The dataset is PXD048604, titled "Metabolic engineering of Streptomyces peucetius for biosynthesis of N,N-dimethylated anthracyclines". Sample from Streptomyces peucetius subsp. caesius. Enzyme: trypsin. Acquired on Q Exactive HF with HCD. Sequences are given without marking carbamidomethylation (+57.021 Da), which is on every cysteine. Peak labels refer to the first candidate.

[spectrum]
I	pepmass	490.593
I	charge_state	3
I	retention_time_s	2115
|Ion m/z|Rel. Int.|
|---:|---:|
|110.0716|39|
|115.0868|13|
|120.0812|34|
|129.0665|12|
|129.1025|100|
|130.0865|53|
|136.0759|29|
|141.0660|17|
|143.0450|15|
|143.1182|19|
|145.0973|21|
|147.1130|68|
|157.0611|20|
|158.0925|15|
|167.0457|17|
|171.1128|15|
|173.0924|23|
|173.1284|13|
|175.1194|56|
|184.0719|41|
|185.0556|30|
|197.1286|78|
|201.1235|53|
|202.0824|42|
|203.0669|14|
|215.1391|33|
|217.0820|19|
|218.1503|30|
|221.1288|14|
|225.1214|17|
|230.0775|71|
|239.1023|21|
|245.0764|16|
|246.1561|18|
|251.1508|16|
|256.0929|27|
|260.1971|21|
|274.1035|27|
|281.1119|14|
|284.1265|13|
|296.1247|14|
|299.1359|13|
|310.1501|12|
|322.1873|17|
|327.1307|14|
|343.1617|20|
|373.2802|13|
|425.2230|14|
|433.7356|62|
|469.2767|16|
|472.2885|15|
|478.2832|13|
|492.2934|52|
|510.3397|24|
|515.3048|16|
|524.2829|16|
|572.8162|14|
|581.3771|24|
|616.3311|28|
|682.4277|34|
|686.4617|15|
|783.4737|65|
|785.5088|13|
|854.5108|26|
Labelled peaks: 147.1130 (y1) | 260.1971 (y2) | 373.2802 (y3) | 510.3397 (y4) | 581.3771 (y5) | 682.4277 (y6) | 783.4737 (y7) | 854.5108 (y8) | 478.2832 (y9(2+)) | 230.0775 (b2) | 343.1617 (b3) | 129.1025 (y1-H2O) | 130.0865 (y1-NH3) | 469.2767 (y9-H2O(2+)) | 202.0824 (a2) | 256.0929 (internal-GDT-H2O) | 274.1035 (internal-GDT) | 310.1501 (internal-TAH) | 322.1873 (internal-AHL) | 110.0716 (immonium H)
Likeliest peptide: NDLGDTATTAHLLK
P(correct): 99%
Chemical formula: C62H104N18O23
Calculated monoisotopic mass: 1468.7522 Da
Matched intensity: 41%
Bonds covered: 11 of 13
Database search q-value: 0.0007
Source protein: Type I glyceraldehyde-3-phosphate dehydrogenase (gap, A0ABY6I3E6)
Residues the ladder does not order: N1-D2, G4-D5